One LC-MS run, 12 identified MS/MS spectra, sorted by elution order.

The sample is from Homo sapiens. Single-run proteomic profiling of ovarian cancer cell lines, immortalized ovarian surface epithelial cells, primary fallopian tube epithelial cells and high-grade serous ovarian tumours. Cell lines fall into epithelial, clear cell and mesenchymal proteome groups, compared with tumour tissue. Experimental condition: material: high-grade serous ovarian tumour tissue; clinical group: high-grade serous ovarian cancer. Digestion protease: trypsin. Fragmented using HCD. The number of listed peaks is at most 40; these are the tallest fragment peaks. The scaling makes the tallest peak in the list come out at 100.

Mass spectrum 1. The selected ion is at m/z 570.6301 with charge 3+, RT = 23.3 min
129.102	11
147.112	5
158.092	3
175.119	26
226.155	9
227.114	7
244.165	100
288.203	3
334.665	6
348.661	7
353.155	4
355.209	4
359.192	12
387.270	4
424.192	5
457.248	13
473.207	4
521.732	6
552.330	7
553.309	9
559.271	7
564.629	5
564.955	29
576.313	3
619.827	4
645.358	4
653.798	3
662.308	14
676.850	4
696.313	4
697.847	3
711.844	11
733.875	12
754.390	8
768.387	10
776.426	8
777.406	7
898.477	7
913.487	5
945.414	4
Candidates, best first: {"SRNNSHVNREEVIR": "99%"}
Explained intensity: 40%; Bond coverage: 9 of 13; Neutral mass: 1708.868 Da
Annotation: 564.955 p-NH3+++; 175.119 y1; 662.308 b11++; 733.875 y12++; 711.844 b12++; 768.387 b13++; 898.477 y7-NH3; 348.661 b6++; 227.114 b2-NH3; 564.629 p-H2O+++; 645.358 y5; 387.270 y3; 676.850 y11++; 619.827 y10++; 696.313 b6; 576.313 y9++; 158.092 y1-NH3; 653.798 b11-NH3++; 288.203 y2

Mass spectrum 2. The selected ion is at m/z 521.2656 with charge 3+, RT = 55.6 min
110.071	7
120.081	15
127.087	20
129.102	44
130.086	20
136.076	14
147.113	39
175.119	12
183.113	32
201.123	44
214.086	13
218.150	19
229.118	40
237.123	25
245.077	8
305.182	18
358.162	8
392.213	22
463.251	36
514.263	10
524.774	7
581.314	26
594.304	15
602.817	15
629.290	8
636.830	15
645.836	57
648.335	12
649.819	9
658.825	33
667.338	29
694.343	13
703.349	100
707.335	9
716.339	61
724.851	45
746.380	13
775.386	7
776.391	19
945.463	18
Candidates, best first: {"[+43.0058]-LDELRDEGKASSAK": "98%"}
Explained intensity: 51%; Bond coverage: 9 of 13; Neutral mass: 1560.775 Da
Annotation: 703.349 y13++; 645.836 y12++; 129.102 a1; 201.123 y2-NH3; 147.113 y1; 463.251 y5; 581.314 y11++; 392.213 y4; 130.086 y1-NH3; 218.150 y2; 305.182 y3; 636.830 y12-H2O++; 694.343 y13-H2O++; 514.263 DELR internal; 245.077 DE internal; 358.162 DEL internal; 524.774 y10++

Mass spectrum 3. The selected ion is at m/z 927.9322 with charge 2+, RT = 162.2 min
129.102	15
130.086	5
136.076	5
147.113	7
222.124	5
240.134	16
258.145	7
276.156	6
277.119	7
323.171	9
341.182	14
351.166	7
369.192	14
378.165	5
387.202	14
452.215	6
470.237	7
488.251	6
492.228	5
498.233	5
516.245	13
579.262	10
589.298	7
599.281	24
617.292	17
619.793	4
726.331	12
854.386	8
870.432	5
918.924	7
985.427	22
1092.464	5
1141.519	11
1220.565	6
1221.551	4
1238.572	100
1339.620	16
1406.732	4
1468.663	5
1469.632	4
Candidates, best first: {"[-17.0265]-QKFETPGVMQFSSEEK": "99%"}
Explained intensity: 86%; Bond coverage: 12 of 15; Neutral mass: 1853.850 Da
Annotation: 1238.572 y11; 599.281 b5-H2O; 985.427 y8; 617.292 b5; 1339.620 y12; 240.134 b2; 129.102 y1-H2O; 369.192 b3-H2O; 387.202 b3; 516.245 b4; 726.331 y6; 1141.519 y10; 579.262 y5; 854.386 y7; 258.145 y2-H2O; 277.119 FE internal; 147.113 y1; 918.924 p-H2O++; 589.298 a5; 488.251 a4; 276.156 y2; 1220.565 y11-H2O; 492.228 y4; 222.124 b2-H2O; 1468.663 y13; 498.233 b4-H2O; 870.432 b8; 378.165 FET internal; 130.086 y1-NH3; 1221.551 y11-NH3; 619.793 y11++

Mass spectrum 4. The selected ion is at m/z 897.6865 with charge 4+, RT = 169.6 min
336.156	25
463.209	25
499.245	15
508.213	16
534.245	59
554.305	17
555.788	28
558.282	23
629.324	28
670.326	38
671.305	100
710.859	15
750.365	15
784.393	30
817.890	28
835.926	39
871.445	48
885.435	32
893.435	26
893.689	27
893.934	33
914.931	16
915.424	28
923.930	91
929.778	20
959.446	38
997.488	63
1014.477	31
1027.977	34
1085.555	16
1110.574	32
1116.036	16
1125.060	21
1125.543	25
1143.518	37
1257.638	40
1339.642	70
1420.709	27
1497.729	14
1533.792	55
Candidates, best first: {"RLQC[+57.0215]PQVDLFYLHAPDHGTPVEETLHAC[+57.0215]QR": "99%"}
Explained intensity: 93%; Bond coverage: 17 of 29; Neutral mass: 3586.717 Da
Annotation: 671.305 y5; 923.930 y16++; 1339.642 y11; 997.488 b8; 534.245 y4; 1533.792 b12; 871.445 b14++; 1257.638 b10; 835.926 b13++; 670.326 y11++; 959.446 y17++; 1143.518 y9; 1027.977 y18++; 893.934 p-NH3++++ 2nd isotope; 1110.574 b9; 885.435 y7; 1014.477 y8; 784.393 y6; 629.324 b10++; 555.788 b9++; 817.890 y14++; 915.424 y16-H2O++ isotope; 1420.709 b11; 893.689 p-NH3++++ isotope; 893.435 p-NH3++++; 336.156 y5++; 463.209 y3; 558.282 b4; 1125.060 b19++; 914.931 y16-H2O++; 1116.036 b19-H2O++; 508.213 PDHGT internal; 499.245 b8++; 710.859 b11++; 750.365 b19+++

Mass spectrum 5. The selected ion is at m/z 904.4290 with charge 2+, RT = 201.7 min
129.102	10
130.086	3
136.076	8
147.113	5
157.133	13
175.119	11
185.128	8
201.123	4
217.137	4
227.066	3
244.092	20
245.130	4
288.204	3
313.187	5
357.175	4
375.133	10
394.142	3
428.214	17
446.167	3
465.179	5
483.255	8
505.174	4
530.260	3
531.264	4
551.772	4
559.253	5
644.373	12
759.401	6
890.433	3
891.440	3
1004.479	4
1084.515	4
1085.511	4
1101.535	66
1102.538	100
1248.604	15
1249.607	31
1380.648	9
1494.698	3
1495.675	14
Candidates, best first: {"AIQDMFPNMDQEVIR isolated at M+1": "90%"}
Explained intensity: 74%; Bond coverage: 11 of 14; Neutral mass: 1806.843 Da (M+1 peak)
Annotation: 1102.538 y9 isotope; 1101.535 y9; 1249.607 y10 isotope; 428.214 b4; 1248.604 y10; 157.133 a2; 644.373 y5; 175.119 y1; 375.133 QDM internal; 185.128 b2; 759.401 y6; 313.187 b3; 559.253 b5; 1004.479 y8; 1085.511 y9-NH3 isotope; 357.175 IQD internal; 1084.515 y9-NH3; 891.440 y7 isotope; 394.142 DMF internal; 288.204 y2; 890.433 y7

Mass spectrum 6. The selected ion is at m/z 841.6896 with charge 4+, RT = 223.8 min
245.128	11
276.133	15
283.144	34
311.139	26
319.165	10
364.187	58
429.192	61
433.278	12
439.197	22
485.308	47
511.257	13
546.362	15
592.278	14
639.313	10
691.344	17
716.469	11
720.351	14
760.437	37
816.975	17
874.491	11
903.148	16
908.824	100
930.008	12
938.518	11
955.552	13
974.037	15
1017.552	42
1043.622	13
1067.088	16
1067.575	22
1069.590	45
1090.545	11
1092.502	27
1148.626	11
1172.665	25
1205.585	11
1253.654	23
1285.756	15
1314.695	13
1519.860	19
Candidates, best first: {"SIYFQPPSFYVSAQDLPHIENGGVAVLTGKK isolated at M+1": "90%"}
Explained intensity: 65%; Bond coverage: 17 of 30; Neutral mass: 3362.729 Da (M+1 peak)
Annotation: 908.824 y26+++; 364.187 b3; 1017.552 y20++; 760.437 y15++; 283.144 YF-CO internal; 311.139 YF internal; 1172.665 y12; 439.197 YFQ internal; 1519.860 y15; 691.344 PPSFYV internal; 816.975 y16++; 1067.088 y21++; 276.133 FQ internal; 546.362 y5; 974.037 y19++; 1285.756 y13; 592.278 PPSFY internal; 1043.622 y11; 511.257 b4; 433.278 y4; 930.008 y18-NH3++; 716.469 y7; 1148.626 y22++; 874.491 y17++; 938.518 y18++; 639.313 b5

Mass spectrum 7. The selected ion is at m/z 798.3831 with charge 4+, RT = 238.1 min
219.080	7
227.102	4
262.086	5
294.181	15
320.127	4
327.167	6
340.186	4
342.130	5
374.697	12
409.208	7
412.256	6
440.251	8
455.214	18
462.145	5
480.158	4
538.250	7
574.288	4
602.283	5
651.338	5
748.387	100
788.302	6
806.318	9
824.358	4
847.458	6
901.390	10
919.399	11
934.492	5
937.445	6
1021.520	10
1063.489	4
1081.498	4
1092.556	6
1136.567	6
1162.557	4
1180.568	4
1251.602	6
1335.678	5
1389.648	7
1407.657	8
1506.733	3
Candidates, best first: {"SMTC[+57.0215]PATGIPEDMLTHIGSVASSVPLEDFK": "99%"}
Explained intensity: 83%; Bond coverage: 15 of 29; Neutral mass: 3189.503 Da
Annotation: 748.387 y6; 455.214 IPED internal; 294.181 y2; 374.697 y6++; 919.399 b9; 1021.520 y9; 901.390 b9-H2O; 806.318 b8; 440.251 PATGI internal; 538.250 y4; 219.080 b2; 409.208 y3; 327.167 PATG internal; 1092.556 y10; 847.458 y7; 788.302 b8-H2O; 1136.567 y21++; 342.130 PED internal; 602.283 PLEDF internal; 934.492 y8; 262.086 TC[+57.0215] internal; 462.145 b4-H2O; 651.338 y5; 1335.678 y13; 340.186 IPE internal; 227.102 PE internal; 480.158 b4; 320.127 b3

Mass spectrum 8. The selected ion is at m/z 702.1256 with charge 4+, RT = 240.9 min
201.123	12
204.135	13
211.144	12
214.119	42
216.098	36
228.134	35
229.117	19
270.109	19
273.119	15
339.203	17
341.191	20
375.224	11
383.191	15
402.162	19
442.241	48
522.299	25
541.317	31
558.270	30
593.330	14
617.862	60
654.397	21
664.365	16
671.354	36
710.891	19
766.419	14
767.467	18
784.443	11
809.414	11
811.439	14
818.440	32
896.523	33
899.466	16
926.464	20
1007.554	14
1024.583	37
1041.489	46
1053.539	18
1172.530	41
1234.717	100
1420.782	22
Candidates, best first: {"LNMQAILDATVSQGEPIQELLVTHGK": "99%"}
Explained intensity: 67%; Bond coverage: 14 of 25; Neutral mass: 2804.473 Da
Annotation: 1234.717 y11; 617.862 y11++; 442.241 y4; 1024.583 y9; 671.354 b6; 216.098 SQ internal; 228.134 b2; 896.523 y8; 818.440 y15++; 558.270 b5; 1420.782 y13; 654.397 y6; 341.191 y3; 402.162 SQGE internal; 229.117 LD internal; 710.891 y13++; 1053.539 b10-H2O; 339.203 PIQ internal; 899.466 b8; 273.119 SQG internal; 1007.554 y9-NH3; 204.135 y2; 211.144 PI internal; 201.123 TV internal; 784.443 b7

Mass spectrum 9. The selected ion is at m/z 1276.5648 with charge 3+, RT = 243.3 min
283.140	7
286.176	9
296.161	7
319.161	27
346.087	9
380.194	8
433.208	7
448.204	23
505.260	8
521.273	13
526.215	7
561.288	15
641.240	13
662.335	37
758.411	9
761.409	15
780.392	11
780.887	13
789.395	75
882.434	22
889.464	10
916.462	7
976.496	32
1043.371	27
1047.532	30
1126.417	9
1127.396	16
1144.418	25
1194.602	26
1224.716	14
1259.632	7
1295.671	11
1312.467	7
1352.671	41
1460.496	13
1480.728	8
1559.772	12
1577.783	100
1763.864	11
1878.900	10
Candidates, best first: {"[-17.0265]-QAIDDDC[+57.0215]NQTGQMTAGFLDWPQGTFASQVTLEGDK": "99%"}
Explained intensity: 87%; Bond coverage: 19 of 34; Neutral mass: 3826.673 Da
Annotation: 1577.783 y15; 789.395 y15++; 1352.671 y13; 662.335 y6; 976.496 y9; 1047.532 y10; 1043.371 b9; 319.161 y3; 1194.602 y11; 1144.418 b10; 448.204 y4; 882.434 y16++; 1127.396 b10-NH3; 561.288 y5; 761.409 y7; 780.887 y15-NH3++; 641.240 b6; 1559.772 y15-H2O; 1763.864 y16; 780.392 y15-H2O++; 889.464 y8; 1878.900 y17; 1126.417 b10-H2O; 346.087 DDD internal; 1480.728 y14; 1312.467 b12-NH3; 296.161 b3; 433.208 GFLD internal; 283.140 PQG internal; 526.215 b5

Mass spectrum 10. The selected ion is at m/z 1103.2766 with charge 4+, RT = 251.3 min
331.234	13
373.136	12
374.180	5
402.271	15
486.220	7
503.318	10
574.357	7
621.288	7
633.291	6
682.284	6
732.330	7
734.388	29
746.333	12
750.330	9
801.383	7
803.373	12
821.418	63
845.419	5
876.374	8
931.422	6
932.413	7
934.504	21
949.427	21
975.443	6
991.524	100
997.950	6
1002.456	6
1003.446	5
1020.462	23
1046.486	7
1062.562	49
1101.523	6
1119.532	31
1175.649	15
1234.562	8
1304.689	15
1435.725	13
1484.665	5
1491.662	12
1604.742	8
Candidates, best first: {"YLSQEEAQAVDQELFNEYQFSVDQLMELAGLSC[+57.0215]ATAIAK": "99%"}
Explained intensity: 84%; Bond coverage: 20 of 38; Neutral mass: 4409.077 Da
Annotation: 991.524 y10; 821.418 y8; 1062.562 y11; 1119.532 b10; 734.388 y7; 1020.462 b9; 949.427 b8; 934.504 y9; 1304.689 y13; 1175.649 y12; 402.271 y4; 1435.725 y14; 331.234 y3; 1491.662 b13; 373.136 DQE internal; 503.318 y5; 750.330 b6; 1234.562 b11; 1604.742 b14; 621.288 b5; 574.357 y6; 486.220 DQEL internal; 1101.523 b10-H2O; 1002.456 b9-H2O; 931.422 b8-H2O; 1003.446 b9-NH3

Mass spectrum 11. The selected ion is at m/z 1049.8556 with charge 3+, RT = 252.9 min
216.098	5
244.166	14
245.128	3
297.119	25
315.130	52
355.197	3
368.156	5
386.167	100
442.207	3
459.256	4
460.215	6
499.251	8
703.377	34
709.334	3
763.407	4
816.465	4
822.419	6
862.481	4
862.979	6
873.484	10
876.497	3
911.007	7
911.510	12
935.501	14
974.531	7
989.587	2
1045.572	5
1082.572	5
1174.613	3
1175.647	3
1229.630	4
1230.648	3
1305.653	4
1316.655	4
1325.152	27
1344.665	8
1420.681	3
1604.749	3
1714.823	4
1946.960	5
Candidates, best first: {"[+42.0106]-GSQALPPGPMQTLIFFDMEATGLPFSQPK": "99%"}
Explained intensity: 76%; Bond coverage: 14 of 28; Neutral mass: 3146.545 Da
Annotation: 386.167 b4; 315.130 b3; 703.377 y6; 1325.152 y24++; 297.119 b3-H2O; 244.166 y2; 873.484 y8; 499.251 b5; 974.531 y9; 1045.572 y10; 216.098 SQ internal; 368.156 b4-H2O; 1714.823 y15; 1305.653 y12; 459.256 y4; 816.465 y7; 1316.655 y24-NH3++; 1420.681 y13; 355.197 y3-NH3; 1174.613 y11; 245.128 PF internal

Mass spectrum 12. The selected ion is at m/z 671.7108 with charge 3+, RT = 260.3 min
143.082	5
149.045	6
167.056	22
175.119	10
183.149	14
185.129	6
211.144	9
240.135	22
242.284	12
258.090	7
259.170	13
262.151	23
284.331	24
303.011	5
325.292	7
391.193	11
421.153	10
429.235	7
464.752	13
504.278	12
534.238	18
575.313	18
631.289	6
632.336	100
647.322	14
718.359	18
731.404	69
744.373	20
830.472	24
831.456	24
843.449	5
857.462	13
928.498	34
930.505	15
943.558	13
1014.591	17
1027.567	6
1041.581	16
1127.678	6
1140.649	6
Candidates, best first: {"[+43.0058]-VPIPC[+57.0215]YLIALVVGALESR": "99%"}
Explained intensity: 66%; Bond coverage: 13 of 17; Neutral mass: 2012.111 Da
Annotation: 632.336 y6; 731.404 y7; 830.472 y8; 262.151 y2; 240.135 b2; 744.373 PIPC[+57.0215]YL internal; 575.313 y5; 534.238 IPC[+57.0215]Y internal; 718.359 PC[+57.0215]YLIA internal; 1014.591 y10; 183.149 PI-CO internal; 647.322 PC[+57.0215]YLI internal; 943.558 y9; 504.278 y4; 391.193 y3; 421.153 PC[+57.0215]Y internal; 175.119 y1; 211.144 PI internal; 258.090 PC[+57.0215] internal; 1127.678 y11; 631.289 PIPC[+57.0215]Y internal; 185.129 IA internal; 143.082 b1